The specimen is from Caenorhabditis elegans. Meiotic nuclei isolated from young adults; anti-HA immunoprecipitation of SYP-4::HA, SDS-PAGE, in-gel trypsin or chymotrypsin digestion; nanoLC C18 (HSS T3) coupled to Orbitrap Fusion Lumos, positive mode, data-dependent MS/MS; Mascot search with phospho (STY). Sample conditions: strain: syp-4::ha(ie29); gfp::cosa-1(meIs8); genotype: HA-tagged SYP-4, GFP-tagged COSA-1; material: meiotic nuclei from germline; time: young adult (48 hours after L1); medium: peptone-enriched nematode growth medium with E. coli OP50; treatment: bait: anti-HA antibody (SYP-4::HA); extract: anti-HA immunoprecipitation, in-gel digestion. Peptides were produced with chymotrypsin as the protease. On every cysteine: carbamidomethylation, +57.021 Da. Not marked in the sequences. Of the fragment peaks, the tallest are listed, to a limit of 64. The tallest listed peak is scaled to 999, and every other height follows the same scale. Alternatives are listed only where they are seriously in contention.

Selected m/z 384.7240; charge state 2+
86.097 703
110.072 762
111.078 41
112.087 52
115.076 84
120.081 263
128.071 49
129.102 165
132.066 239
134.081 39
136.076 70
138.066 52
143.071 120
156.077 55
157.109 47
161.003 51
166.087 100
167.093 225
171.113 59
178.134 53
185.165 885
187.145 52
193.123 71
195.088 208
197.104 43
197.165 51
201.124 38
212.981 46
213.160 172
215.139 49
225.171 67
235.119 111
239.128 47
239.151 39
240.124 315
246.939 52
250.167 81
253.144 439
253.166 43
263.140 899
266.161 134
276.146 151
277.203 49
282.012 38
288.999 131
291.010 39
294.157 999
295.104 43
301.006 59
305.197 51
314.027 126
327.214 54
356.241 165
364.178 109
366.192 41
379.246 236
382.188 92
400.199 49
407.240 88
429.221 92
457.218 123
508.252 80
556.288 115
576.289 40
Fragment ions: y1+ +F 166.087; y2+ +P 263.140; y3+ +H 400.199; y4+ +G 457.218; y5+ +V 556.288; b2+ +VI 213.160; y3-H2O+ 382.188; a2+ 185.165; internal-GH-CO 167.093; internal-GH 195.088; internal-HP 235.119; internal-VGH 294.157; internal-IVGH 407.240; L/I immonium 86.097; H immonium 110.072; F immonium 120.081
Best candidate: VIVGHPF
Certainty: secure
Not ruled out: none in contention
Modified residues: none | Elemental formula: C38H57N9O8 | Explained intensity: 58% | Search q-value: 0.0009 | Taxon: Caenorhabditis elegans | Neutral mass: 767.433 Da | Specificity: one end was not made by the enzyme | Order taken from the database: V1-I2